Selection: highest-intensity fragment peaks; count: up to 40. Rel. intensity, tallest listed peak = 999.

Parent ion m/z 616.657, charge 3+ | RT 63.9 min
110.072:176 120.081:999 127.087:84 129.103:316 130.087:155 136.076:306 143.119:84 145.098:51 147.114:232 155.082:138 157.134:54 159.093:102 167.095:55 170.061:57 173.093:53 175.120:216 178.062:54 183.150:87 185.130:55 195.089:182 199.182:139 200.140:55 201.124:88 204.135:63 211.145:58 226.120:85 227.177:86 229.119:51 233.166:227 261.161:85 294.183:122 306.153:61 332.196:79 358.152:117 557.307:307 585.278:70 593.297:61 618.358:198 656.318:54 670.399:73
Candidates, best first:
- IIYSGGMDLDILPQGAGK: 90%
PTMs: none
Chemical formula: C82H134N20O26S
Monoisotopic mass: 1846.9499 Da
Share of listed intensity explained: 32%
Backbone bonds with an ion: 6 of 17
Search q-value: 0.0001
Stretches of unproven order: Y3-I11, P13-Q14, G15-A16
Ions assigned: {"y1": 147.114, "y2": 204.135, "y4": 332.196, "y6": 557.307, "y7": 670.399, "b2": 227.177, "y1-H2O": 129.103, "y1-NH3": 130.087, "a2": 199.182, "imm Y": 136.076}

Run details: Protein cleavage by trypsin. The fragmentation method was HCD.